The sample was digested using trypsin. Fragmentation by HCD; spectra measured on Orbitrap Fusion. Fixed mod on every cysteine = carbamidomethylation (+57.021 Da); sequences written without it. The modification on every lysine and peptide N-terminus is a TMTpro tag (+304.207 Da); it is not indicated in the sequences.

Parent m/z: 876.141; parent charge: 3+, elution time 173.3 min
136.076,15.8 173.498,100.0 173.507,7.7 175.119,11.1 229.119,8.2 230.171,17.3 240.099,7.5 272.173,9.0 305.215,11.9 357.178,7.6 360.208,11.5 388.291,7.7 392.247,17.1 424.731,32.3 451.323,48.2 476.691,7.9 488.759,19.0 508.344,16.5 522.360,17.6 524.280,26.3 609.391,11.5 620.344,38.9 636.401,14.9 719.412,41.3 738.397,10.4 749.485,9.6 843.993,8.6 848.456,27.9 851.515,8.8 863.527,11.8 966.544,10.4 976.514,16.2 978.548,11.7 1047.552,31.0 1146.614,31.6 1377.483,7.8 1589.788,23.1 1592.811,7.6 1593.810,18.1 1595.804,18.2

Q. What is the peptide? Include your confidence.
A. SPMVEQAVQTSSVDNLNAK
Probability: 99%
Lower-ranked matches: none

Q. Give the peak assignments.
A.
y1: 451.323
b4: 719.412
b3: 620.344
b8: 1146.614
b7: 1047.552
b5: 848.456
y2: 522.360
b1: 392.247
b6: 976.514
y3: 636.401
cleaved tag: 305.215
y5: 863.527
y4: 749.485
internal VE: 229.119
internal VEQ: 357.178